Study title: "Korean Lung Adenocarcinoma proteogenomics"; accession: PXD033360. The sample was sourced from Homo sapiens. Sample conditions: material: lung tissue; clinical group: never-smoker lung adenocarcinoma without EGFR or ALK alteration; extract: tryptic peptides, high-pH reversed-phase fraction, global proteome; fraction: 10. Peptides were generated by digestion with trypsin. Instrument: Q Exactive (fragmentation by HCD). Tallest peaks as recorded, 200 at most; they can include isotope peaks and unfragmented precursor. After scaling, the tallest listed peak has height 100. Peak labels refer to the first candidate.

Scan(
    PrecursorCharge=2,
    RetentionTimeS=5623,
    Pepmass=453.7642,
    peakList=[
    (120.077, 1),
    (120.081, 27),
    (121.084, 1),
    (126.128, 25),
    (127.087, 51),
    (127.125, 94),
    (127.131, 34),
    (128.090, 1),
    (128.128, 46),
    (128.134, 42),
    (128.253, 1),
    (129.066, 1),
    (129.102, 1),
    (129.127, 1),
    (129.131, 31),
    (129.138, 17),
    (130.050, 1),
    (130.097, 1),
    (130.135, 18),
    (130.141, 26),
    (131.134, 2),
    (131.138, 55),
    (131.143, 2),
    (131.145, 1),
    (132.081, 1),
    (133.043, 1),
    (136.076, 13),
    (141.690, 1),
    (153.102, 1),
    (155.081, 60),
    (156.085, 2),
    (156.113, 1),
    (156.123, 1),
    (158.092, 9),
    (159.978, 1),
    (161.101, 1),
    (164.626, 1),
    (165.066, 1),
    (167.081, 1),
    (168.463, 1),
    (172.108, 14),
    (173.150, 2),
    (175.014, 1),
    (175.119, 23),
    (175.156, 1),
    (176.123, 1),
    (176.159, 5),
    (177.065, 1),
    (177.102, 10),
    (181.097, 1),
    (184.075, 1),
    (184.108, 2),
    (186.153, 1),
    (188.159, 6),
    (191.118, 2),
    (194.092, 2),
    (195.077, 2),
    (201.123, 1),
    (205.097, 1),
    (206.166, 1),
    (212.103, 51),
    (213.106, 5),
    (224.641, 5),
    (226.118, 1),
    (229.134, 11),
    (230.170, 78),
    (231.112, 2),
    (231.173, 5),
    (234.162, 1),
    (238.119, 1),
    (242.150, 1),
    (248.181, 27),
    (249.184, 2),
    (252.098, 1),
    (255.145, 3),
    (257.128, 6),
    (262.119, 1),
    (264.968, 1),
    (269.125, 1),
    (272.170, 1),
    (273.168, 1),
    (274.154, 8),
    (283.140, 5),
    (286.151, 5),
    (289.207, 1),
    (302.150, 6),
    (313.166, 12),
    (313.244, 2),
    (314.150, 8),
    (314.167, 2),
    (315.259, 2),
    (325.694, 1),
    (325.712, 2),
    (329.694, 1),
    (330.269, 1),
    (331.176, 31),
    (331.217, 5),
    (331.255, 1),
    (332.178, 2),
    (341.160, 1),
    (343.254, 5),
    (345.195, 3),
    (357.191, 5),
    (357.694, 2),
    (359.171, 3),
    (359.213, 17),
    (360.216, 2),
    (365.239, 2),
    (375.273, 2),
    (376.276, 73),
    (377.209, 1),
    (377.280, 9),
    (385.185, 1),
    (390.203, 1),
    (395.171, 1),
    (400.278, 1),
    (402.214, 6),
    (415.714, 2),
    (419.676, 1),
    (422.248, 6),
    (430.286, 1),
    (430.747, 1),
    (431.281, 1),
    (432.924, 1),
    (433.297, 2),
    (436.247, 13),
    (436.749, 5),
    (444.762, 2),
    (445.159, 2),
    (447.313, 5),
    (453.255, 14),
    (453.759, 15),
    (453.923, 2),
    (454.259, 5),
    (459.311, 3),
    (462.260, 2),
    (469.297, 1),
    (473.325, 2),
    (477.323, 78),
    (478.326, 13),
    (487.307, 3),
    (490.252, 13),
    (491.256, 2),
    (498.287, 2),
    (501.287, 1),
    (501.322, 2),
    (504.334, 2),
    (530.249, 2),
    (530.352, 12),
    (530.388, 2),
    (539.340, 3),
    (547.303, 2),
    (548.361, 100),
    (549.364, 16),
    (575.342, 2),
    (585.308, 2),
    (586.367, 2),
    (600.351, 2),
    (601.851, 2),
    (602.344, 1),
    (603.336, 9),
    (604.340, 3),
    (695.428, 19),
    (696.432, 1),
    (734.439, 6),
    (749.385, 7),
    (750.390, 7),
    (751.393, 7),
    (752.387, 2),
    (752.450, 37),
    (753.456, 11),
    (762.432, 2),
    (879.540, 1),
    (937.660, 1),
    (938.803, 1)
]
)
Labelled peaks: 548.361 is y3, 127.125 is reporter, 230.170 is cleaved tag, 477.323 is y2, 376.276 is y1, 155.081 is b2, 131.138 is reporter, 212.103 is b3, 128.128 is reporter, 128.134 is reporter, 752.450 is y5, 127.131 is reporter, 129.131 is reporter, 331.176 is a4, 120.081 is imm. F, 130.141 is reporter, 126.128 is reporter, 695.428 is y4, 130.135 is reporter, 129.138 is reporter, 549.364 is y3 13C, 478.326 is y2 13C, 530.352 is y3-H2O, 753.456 is y5 13C, 177.102 is int(GF-CO), 377.280 is y1 13C, 734.439 is y5-H2O, 302.150 is int(PGF), 231.173 is cleaved tag 13C, 213.106 is b3 13C, 459.311 is y2-H2O, 359.171 is b4, 444.762 is prec-H2O^2, 131.134 is reporter, 131.143 is reporter, 156.085 is b2 13C, 194.092 is b3-H2O, 184.108 is a3, 332.178 is a4 13C, 129.127 is reporter, 205.097 is int(GF), 696.432 is y4 13C, 341.160 is b4-H2O, 121.084 is imm. F 13C, 131.145 is reporter
Putative peptide: GPGFATK[+229.1629] (confidence 98%)
Mods: a TMT 6/10/11-plex tag on K7; Calculated monoisotopic mass: 905.5174 Da; Explained intensity: 68%; Cleavages seen: 5 of 6; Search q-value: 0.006; Protein match: Fibrillin-1 (FBN1, P35555); Residues: 1011-1017; Species: Homo sapiens; Measured neutral mass: 905.514 Da; Residues the ladder does not order: G1-P2